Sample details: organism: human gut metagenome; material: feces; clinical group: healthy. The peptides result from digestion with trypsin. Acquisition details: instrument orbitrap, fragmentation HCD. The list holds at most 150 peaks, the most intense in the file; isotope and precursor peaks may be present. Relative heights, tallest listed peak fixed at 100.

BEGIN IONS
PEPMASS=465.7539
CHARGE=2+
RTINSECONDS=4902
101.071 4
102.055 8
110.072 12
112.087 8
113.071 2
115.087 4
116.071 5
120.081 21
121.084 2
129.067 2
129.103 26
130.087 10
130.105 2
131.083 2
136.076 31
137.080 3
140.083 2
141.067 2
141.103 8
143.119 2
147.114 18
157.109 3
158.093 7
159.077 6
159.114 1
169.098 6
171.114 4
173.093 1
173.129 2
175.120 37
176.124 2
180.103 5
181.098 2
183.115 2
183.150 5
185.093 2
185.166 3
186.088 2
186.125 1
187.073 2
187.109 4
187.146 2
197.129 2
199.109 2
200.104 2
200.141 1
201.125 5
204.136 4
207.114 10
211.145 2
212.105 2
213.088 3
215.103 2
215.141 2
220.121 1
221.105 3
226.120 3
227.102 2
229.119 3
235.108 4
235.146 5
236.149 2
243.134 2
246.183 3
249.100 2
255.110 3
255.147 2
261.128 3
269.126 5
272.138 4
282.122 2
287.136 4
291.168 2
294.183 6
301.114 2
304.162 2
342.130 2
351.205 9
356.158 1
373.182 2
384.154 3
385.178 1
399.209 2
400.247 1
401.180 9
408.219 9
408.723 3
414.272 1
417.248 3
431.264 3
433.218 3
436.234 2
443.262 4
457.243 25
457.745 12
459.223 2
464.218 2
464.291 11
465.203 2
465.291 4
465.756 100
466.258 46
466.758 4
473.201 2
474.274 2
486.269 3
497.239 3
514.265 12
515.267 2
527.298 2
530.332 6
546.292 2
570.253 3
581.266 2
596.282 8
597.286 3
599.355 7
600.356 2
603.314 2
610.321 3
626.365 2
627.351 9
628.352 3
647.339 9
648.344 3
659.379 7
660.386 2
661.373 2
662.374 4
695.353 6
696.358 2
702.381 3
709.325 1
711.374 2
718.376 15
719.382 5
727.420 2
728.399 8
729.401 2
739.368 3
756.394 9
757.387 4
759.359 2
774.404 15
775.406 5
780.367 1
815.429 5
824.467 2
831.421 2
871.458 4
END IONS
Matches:
1) RDELLER [0.50]
2) RDEILER [0.50]
These differ only by I and L, which have the same mass.
Neutral mass: 929.493 Da
Assignments for the first candidate: 175.120 y1 +R; 304.162 y2 +E; 417.248 y3 +L; 530.332 y4 +L; 659.379 y5 +E; 774.404 y6 +D; 272.138 b2 +RD; 401.180 b3 +E; 514.265 b4 +L; 627.351 b5 +L; 756.394 b6 +E; 157.109 y1-18; 158.093 y1-17; 287.136 y2-17; 255.110 b2-17; 384.154 b3-17; 497.239 b4-17; 610.321 b5-17; 739.368 b6-17; 373.182 a3; 486.269 a4; 599.355 a5; 728.399 a6; 457.243 prec-17^2; 465.756 prec^2; 102.055 imm(E); 112.087 imm(R-17); 176.124 y1 M+1; 457.745 prec-17^2 M+1; 466.258 prec^2 M+1; 466.758 prec^2 M+2; 515.267 b4 M+1; 600.356 a5 M+1; 628.352 b5 M+1; 660.386 y5 M+1; 729.401 a6 M+1; 775.406 y6 M+1
Another precursor seems to contribute: LPATDGQVK/2 at m/z 464.76, with 147.114 y1; 211.145 b2; 246.183 y2; 431.264 y4; 546.292 y5; 647.339 y6; 718.376 y7; 815.429 y8